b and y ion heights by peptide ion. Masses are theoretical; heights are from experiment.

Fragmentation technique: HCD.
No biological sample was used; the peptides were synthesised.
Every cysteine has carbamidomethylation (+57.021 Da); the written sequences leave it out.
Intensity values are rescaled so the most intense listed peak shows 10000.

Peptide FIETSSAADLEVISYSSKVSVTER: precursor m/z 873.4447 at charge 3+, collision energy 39
175.119:4500 = y(1), 261.160:6099 = b(2),
304.162:700 = y(2), 390.202:1300 = b(3),
405.209:2000 = y(3), 504.278:1000 = y(4),
578.304:600 = y(10)++, 591.310:3899 = y(5),
621.820:400 = y(11)++, 678.362:800 = y(12)++,
690.378:2700 = y(6), 727.896:500 = y(13)++,
818.473:1000 = y(7), 905.505:2500 = y(8),
992.537:4800 = y(9), 1155.600:3701 = y(10),
1242.632:10000 = y(11), 1355.717:6201 = y(12),
1454.785:3601 = y(13), 1583.828:1899 = y(14),
1696.912:800 = y(15), 1811.938:400 = y(16),
1882.976:700 = y(17)

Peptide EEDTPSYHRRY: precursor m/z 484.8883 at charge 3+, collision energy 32
259.092:100 = b(2), 316.175:200 = y(4)++,
397.706:300 = y(5)++, 441.222:1000 = y(6)++,
489.749:10000 = y(7)++, 540.273:3101 = y(8)++,
597.786:3701 = y(9)++, 662.307:500 = y(10)++

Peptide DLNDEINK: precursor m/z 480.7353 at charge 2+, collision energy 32
147.113:1801 = y(1), 229.118:2900 = b(2),
261.156:4700 = y(2), 343.161:300 = b(3),
374.240:1700 = y(3), 423.222:100 = y(7)++,
458.188:100 = b(4), 503.282:1500 = y(4),
587.231:400 = b(5), 618.309:3000 = y(5),
732.352:10000 = y(6)

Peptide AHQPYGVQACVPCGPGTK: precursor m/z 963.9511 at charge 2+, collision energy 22
209.103:3799 = b(2), 337.162:9800 = b(3),
459.256:500 = y(5), 597.278:500 = b(5),
654.299:500 = b(6), 716.340:5098 = y(7),
753.368:1700 = b(7), 795.874:3101 = y(15)++,
859.903:7300 = y(16)++, 881.426:800 = b(8),
928.433:700 = y(17)++, 952.464:500 = b(9),
975.439:600 = y(9), 1046.476:1500 = y(10),
1174.534:1801 = y(11), 1211.563:3999 = b(11),
1330.624:900 = y(13), 1590.740:10000 = y(15),
1718.799:600 = y(16)